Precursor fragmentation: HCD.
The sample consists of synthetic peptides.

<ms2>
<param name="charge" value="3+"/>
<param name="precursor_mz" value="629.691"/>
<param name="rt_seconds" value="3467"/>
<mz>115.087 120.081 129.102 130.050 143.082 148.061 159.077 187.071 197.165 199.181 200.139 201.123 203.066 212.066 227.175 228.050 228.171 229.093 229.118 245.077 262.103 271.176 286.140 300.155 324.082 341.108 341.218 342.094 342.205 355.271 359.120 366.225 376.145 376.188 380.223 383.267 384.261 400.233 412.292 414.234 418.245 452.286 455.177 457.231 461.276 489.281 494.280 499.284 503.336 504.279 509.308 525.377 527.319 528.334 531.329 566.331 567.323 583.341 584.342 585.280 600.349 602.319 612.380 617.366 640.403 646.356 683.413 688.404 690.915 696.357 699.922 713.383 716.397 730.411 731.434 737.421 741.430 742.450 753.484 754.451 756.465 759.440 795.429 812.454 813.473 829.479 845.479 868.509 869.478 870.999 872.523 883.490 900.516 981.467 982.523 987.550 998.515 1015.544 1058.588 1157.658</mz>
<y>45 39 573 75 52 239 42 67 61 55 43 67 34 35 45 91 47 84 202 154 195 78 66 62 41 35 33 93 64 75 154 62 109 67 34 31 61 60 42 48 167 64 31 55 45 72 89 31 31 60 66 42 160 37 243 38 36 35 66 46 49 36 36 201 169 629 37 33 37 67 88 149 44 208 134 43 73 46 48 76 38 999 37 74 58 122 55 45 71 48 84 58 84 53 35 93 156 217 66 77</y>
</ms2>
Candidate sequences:
  AAKFLDIIDAVKLLNNE	secure
Modified residues: none
Formula: C86H143N21O26
Backbone bonds with an ion: 15 of 16
Measured neutral mass: 1886.051 Da
Order taken from the database: none
Identified fragments: 148.061 -> y1 +E | 262.103 -> y2 +N | 376.145 -> y3 +N | 602.319 -> y5 +LL | 730.411 -> y6 +K | 829.479 -> y7 +V | 900.516 -> y8 +A | 1015.544 -> y9 +D | 143.082 -> b2 +AA | 271.176 -> b3 +K | 418.245 -> b4 +F | 531.329 -> b5 +L | 646.356 -> b6 +D | 759.440 -> b7 +I | 380.223 -> b7++ | 872.523 -> b8 +I | 987.550 -> b9 +D | 494.280 -> b9++ | 1058.588 -> b10 +A | 1157.658 -> b11 +V | 699.922 -> b13++ +KL | 756.465 -> b14++ +L | 130.050 -> y1-H2O | 245.077 -> y2-NH3 | 359.120 -> y3-NH3 | 713.383 -> y6-NH3 | 812.454 -> y7-NH3 | 883.490 -> y8-NH3 | 998.515 -> y9-NH3 | 400.233 -> b4-H2O | 741.430 -> b7-H2O | 690.915 -> b13-H2O++ | 115.087 -> a2 | 503.336 -> a5 | 159.077 -> int(DA-CO) | 187.071 -> int(DA) | 199.181 -> int(II-CO) | 200.139 -> int(AK) | 201.123 -> int(LD-CO) | 227.175 -> int(II) | 228.171 -> int(VK) | 229.093 -> int(NN) | 229.118 -> int(LD) | 286.140 -> int(DAV) | 300.155 -> int(IDA) | 341.218 -> int(LLN) | 342.205 -> int(LDI) | 355.271 -> int(KLL) | 376.188 -> int(FLD) | 412.292 -> int(AVKL) | 414.234 -> int(DAVK) | 457.231 -> int(DIID) | 504.279 -> int(KFLD) | 120.081 -> imm F